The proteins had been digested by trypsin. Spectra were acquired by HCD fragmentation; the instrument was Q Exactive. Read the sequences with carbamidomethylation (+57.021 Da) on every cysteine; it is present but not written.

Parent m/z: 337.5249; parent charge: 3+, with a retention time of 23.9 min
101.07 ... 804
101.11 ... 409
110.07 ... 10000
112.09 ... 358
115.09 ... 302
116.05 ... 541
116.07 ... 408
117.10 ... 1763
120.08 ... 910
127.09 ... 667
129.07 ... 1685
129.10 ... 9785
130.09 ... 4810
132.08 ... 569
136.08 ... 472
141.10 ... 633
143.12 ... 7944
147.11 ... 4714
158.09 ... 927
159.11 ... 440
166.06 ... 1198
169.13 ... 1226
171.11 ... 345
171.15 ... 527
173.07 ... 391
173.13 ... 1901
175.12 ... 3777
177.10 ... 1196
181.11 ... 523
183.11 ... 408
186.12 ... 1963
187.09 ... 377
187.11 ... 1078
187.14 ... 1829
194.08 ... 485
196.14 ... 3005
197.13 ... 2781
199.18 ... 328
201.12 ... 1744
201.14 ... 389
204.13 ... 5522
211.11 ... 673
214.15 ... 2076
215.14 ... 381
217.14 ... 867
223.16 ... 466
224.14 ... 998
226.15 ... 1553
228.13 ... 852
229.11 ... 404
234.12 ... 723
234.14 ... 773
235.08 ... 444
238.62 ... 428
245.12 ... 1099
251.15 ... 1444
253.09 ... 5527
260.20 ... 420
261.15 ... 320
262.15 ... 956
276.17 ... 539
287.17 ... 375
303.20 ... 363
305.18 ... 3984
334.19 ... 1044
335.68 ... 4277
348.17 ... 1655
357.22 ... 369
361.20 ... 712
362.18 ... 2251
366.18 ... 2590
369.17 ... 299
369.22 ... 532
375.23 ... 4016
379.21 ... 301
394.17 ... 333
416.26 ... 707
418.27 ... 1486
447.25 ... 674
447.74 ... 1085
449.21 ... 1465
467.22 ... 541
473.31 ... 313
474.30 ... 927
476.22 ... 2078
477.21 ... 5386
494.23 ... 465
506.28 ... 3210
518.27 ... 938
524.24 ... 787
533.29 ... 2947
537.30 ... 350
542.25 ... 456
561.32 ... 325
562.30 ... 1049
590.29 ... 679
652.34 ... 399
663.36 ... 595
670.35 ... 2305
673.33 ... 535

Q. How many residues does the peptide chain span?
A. Length: 9 residues.

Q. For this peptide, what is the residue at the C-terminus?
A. K, that is, lysine.

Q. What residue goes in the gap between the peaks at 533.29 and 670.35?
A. Between the peaks lies a gap of 137.06, matching histidine (H), for which the residue mass is 137.06.

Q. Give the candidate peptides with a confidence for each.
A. VQIHDITGK, confident

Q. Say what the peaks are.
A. 101.07 = immonium Q | 101.11 = immonium K | 110.07 = immonium H | 129.10 = y(1)-H2O+ | 130.09 = y(1)-NH3+ | 147.11 = y(1)+ | 186.12 = y(2)-H2O+ | 187.11 = y(2)-NH3+ | 201.12 = y(4)-NH3++ | 204.13 = y(2)+ | 211.11 = b(2)-NH3+ | 228.13 = b(2)+ | 287.17 = y(3)-H2O+ | 305.18 = y(3)+ | 335.68 = y(6)++ | 366.18 = internal IHD | 379.21 = internal QIH | 418.27 = y(4)+ | 447.25 = y(8)-H2O++ | 447.74 = y(8)-NH3++ | 467.22 = internal HDIT | 494.23 = internal QIHD | 533.29 = y(5)+ | 652.34 = y(6)-H2O+ | 670.35 = y(6)+

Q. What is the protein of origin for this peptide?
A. Fibrinogen gamma chain (FGG, P02679, Homo sapiens), residues 169 to 177.

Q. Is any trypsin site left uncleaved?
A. Missed sites: 0.

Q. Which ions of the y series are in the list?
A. y1, y2, y3, y4, y5 and y6.

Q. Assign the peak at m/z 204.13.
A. At m/z 204.13: y(2)+, corresponding to the last 2 residues (GK), charge 1+.